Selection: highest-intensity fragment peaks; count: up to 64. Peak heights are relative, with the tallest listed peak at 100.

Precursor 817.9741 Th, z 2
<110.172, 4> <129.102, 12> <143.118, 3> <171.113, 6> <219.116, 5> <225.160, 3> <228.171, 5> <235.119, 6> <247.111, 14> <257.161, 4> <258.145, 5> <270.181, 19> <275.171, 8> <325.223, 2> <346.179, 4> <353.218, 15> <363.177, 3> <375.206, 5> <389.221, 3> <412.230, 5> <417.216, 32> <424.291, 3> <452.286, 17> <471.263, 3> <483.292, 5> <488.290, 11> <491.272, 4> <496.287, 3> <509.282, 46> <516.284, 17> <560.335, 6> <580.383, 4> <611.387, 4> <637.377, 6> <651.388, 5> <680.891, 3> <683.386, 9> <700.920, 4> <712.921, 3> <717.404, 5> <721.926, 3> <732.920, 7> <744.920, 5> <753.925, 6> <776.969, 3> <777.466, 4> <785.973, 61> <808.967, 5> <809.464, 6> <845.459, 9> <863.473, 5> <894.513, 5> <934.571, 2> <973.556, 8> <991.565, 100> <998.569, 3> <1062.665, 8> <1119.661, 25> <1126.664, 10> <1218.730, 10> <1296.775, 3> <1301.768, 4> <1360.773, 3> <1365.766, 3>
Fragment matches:
m/z 275.171: y2 +QK
m/z 412.230: y3 +H
m/z 509.282: y4 +P
m/z 637.377: y5 +K
m/z 894.513: y8 +GSI
m/z 991.565: y9 +P
m/z 496.287: y9++
m/z 1119.661: y10 +K
m/z 560.335: y10++
m/z 1218.730: y11 +V
m/z 1365.766: y12 +M[Oxidation]
m/z 683.386: y12++
m/z 732.920: y13++ +V
m/z 171.113: b2 +GL
m/z 270.181: b3 +V
m/z 417.216: b4 +M[Oxidation]
m/z 516.284: b5 +V
m/z 998.569: b10
m/z 1126.664: b11 +K
m/z 1360.773: b13 +PH
m/z 680.891: b13++
m/z 744.920: b14++ +Q
m/z 129.102: y1-H2O
m/z 257.161: y2-H2O
m/z 258.145: y2-NH3
m/z 973.556: y9-H2O
m/z 1301.768: y12-CH4SO
m/z 651.388: y12-CH4SO++
m/z 700.920: y13-CH4SO++
m/z 353.218: b4-CH4SO
m/z 452.286: b5-CH4SO
m/z 580.383: b6-CH4SO
m/z 934.571: b10-CH4SO
m/z 491.272: b10-NH3++
m/z 1062.665: b11-CH4SO
m/z 1296.775: b13-CH4SO
m/z 143.118: a2
m/z 389.221: a4
m/z 488.290: a5
m/z 785.973: precursor-CH4SO++
m/z 808.967: precursor-H2O++
m/z 809.464: precursor-NH3++
m/z 219.116: internal VM[Oxidation]-CO
m/z 228.171: internal VK
m/z 235.119: internal PH
m/z 247.111: internal VM[Oxidation]
m/z 325.223: internal VKP
m/z 346.179: internal VM[Oxidation]V
m/z 363.177: internal PHQ
m/z 375.206: internal M[Oxidation]VK
m/z 483.292: internal PGSIK
Sequences that fit:
1. GLVM[Oxidation]VKPGSIKPHQK, confident, 99%
Bond coverage: 11 of 14 | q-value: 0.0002 | Protein: Elongation factor Tu, mitochondrial (TUFM, P49411) | Residues: 340-354 | Organism: Homo sapiens | Neutral mass: 1633.934 Da | Order taken from the database: G1-L2, G8-I10

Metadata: The biological source of the sample is Homo sapiens. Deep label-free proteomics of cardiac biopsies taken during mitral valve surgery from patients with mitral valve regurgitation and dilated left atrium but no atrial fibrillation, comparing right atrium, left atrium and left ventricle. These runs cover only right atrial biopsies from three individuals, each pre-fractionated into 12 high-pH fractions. Digested with trypsin. Recorded with HCD fragmentation (instrument: Q Exactive).